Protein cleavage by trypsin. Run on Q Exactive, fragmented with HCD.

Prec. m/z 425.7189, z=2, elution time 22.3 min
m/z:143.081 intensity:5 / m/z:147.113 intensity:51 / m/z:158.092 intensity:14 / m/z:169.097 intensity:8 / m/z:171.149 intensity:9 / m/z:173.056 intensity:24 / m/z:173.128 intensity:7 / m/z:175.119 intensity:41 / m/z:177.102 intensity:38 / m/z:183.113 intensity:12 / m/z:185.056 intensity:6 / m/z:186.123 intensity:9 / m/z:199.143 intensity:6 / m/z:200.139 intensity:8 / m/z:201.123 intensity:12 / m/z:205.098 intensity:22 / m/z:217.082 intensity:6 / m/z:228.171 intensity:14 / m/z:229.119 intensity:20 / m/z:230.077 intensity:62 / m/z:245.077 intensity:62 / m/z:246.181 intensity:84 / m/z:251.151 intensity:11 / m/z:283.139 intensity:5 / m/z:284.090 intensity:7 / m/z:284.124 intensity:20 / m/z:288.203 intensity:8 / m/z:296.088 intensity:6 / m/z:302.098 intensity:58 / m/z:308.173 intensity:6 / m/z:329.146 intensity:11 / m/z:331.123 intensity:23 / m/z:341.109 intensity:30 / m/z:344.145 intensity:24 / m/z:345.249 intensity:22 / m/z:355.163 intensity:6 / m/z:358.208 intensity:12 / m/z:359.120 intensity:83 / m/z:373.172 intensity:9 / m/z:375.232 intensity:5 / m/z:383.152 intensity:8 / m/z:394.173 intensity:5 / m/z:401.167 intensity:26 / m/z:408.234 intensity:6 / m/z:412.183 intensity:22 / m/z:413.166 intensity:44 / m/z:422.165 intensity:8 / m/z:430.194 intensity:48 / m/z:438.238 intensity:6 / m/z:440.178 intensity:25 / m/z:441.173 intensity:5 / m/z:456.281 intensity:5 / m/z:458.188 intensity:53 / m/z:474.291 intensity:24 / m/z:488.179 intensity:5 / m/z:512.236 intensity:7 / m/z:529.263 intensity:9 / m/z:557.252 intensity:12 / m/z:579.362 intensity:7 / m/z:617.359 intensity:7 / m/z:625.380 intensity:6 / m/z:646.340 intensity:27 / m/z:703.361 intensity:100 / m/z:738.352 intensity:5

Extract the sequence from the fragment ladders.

In neutral form, the 2+ precursor at m/z 425.7189 has a mass of 849.423 Da.

Reading from the C-terminal end, the y series starts at water plus a proton (19.018):
y1 147.113: +128.095 = K
y2 246.181: +99.068 = V
y3 345.249: +99.068 = V
y4 474.291: +129.042 = E
y6 646.340: +172.049 = a gap that may be D + G (this step gives no order)
y7 703.361: +57.021 = G
Difference between MH+ and the last y ion: 147.07 = F

Combined: FG[gap 172.049]EVVK. These steps give only the mass of each gap.

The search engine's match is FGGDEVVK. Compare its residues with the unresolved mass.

172.049 = GD (calculated 172.048)
Peptide mass: 849.423 Da (calculated).

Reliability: firm, 99%
Fragment ions:
  147.113 y1
  246.181 y2
  345.249 y3
  474.291 y4
  646.340 y6
  703.361 y7
  205.098 b2
  228.171 y2-H2O
  456.281 y4-H2O
  488.179 b5-H2O
  177.102 a2
  230.077 int(GGD)
  284.090 int(GDE-H2O)
  302.098 int(GDE)
  344.145 int(DEV)
  359.120 int(GGDE)
  401.167 int(GDEV)